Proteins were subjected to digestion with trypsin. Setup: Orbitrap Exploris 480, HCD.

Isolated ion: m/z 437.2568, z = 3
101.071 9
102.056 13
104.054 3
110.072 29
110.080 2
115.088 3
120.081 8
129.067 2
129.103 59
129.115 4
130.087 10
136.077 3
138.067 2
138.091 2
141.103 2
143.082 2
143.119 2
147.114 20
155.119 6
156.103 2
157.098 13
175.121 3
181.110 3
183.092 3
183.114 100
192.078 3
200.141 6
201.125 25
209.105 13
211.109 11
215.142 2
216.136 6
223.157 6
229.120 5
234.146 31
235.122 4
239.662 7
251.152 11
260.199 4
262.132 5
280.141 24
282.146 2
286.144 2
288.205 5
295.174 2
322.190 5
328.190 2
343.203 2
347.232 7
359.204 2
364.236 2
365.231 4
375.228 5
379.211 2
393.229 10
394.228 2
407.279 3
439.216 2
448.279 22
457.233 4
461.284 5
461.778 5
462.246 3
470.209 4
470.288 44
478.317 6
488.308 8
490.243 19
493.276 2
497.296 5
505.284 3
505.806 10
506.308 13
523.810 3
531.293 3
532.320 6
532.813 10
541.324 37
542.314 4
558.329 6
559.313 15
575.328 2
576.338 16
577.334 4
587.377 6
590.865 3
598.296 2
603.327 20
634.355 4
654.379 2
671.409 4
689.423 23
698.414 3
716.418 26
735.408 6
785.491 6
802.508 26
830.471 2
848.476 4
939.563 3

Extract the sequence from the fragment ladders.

For precursor m/z 437.2568 and charge 3+: neutral mass 1308.749 Da.

The y ions, taken from the C-terminus, build up from water plus a proton (19.018):
y1 147.114: +128.096 = K
y2 234.146: +87.032 = S
y3 347.232: +113.086 = L/I
y4 448.279: +101.047 = T
y5 576.338: +128.059 = Q
y6 689.423: +113.085 = L/I
y7 802.508: +113.085 = L/I
y8 939.563: +137.055 = H
From the final y ion to the full peptide (MH+): 370.19 = unidentified residues

Result: {370.19}HLLQTLSK, incomplete where a mass is shown. Any L could be I.

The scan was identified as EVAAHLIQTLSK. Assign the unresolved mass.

370.19 = EVAA (calculated 370.185)
Calculated mass 1308.740 Da; observed 1308.749 Da.

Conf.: 0.99
Fragment matches: y1-H2O at 129.103 | y8²⁺ at 470.288 | y10²⁺ at 541.324 | y2 at 234.146 | H immonium at 110.072 | b7-H2O at 716.418 | y7 at 802.508 | a2 at 201.125 | AAH internal at 280.141 | y6 at 689.423 | y4 at 448.279 | b6-H2O at 603.327 | y1 at 147.114 | b5-H2O at 490.243 | y5 at 576.338 | y5-NH3 at 559.313 | a1 at 102.056 | AH internal at 209.105 | b2-H2O at 211.109 | HL internal at 251.152 | y10-NH3²⁺ at 532.813 | AAHL internal at 393.229 | y9²⁺ at 505.806 | y1-NH3 at 130.087 | Q immonium at 101.071 | y3 at 347.232 | HL-CO internal at 223.157 | y2-H2O at 216.136 | y5-H2O at 558.329 | y10-H2O²⁺ at 532.320 | b2 at 229.120 | y9-NH3²⁺ at 497.296 | y8-NH3²⁺ at 461.778 | y8-H2O²⁺ at 461.284 | AHL internal at 322.190 | y6-H2O at 671.409 | y8 at 939.563 | AA-CO internal at 115.088 | AH-CO internal at 181.110 | y11²⁺ at 590.865 | TL internal at 215.142 | HLI internal at 364.236 | b3-H2O at 282.146 | VAAH internal at 379.211 | AA internal at 143.082